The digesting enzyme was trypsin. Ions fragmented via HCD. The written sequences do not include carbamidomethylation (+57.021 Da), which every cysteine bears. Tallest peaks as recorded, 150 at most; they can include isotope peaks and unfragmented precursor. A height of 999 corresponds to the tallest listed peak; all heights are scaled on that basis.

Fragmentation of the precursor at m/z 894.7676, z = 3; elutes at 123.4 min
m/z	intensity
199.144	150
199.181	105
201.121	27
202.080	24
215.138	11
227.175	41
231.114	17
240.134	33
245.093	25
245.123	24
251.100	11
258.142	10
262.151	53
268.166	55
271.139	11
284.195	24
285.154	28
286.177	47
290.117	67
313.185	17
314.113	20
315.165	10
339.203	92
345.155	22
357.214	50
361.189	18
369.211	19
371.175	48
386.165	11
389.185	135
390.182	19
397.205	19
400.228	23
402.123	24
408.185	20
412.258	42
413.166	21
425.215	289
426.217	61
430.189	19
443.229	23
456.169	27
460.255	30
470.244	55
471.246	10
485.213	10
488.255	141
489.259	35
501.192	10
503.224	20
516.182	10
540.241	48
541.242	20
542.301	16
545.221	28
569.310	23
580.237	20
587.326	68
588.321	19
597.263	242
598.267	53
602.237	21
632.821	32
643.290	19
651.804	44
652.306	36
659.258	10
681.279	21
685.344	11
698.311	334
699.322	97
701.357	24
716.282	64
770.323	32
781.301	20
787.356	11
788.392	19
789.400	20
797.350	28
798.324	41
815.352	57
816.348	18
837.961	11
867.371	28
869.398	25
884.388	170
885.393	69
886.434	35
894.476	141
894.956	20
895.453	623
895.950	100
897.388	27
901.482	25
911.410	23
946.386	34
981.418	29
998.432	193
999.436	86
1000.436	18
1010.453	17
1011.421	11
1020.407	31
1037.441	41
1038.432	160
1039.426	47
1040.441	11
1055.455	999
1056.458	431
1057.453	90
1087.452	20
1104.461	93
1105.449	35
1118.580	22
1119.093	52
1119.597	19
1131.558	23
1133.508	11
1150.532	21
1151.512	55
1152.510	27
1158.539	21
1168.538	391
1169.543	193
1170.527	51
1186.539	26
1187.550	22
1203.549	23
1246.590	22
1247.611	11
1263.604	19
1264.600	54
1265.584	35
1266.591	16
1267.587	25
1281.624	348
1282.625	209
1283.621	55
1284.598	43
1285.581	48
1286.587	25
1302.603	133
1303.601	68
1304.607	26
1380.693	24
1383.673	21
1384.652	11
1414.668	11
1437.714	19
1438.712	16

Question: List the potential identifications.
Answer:
* VVSAMVNSLDDNGVLIGNWTGDYSR | 99%

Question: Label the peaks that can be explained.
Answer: b2 199.14, int LI-CO 199.18, int LI 227.18, y2-NH3 245.12, y2 262.15, b3-H2O 268.17, int NGV 271.14, int LIG 284.20, int IGN 285.15, b3 286.18, int SAM 290.12, int NSL 315.17, b4-H2O 339.20, int WTG 345.16, b4 357.21, int DNGV 386.17, int VSAM 389.19, int DDNG 402.12, y3-NH3 408.19, y3 425.22, y3 13C 426.22, b5-H2O 470.24, b5-H2O 13C 471.25, b5 488.26, b5 13C 489.26, y4 540.24, y4 13C 541.24, b6-H2O 569.31, y5-NH3 580.24, b6 587.33, y5 597.26, y5 13C 598.27, y6-NH3 681.28, y6 698.31, b8 788.39, y7-NH3 867.37, y7 884.39, y7 13C 885.39, b9 901.48, y8 998.43, y8 13C 999.44, y8 13C2 1000.44, y9-H2O 1037.44, y9-NH3 1038.43, y9 1055.46, y9 13C 1056.46, y9 13C2 1057.45, y10-H2O 1150.53, y10-NH3 1151.51, y10-NH3 13C 1152.51, y10 1168.54, y10 13C 1169.54, y11-H2O 1263.60, y11-NH3 1264.60, y11 1281.62, y11 13C 1282.63, y11 13C2 1283.62, b13-H2O 1284.60, b13-NH3 1285.58, b13-NH3 13C 1286.59, b13 1302.60, b13 13C 1303.60, b13 13C2 1304.61, y12 1380.69, b14-NH3 1384.65, y13 1437.71, y13 13C 1438.71

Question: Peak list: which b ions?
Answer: b2, b3, b4, b5, b6, b8, b9 and b13.

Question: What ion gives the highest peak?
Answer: It is y9 at m/z 1055.455: the last 9 residues (GNWTGDYSR), charge 1+.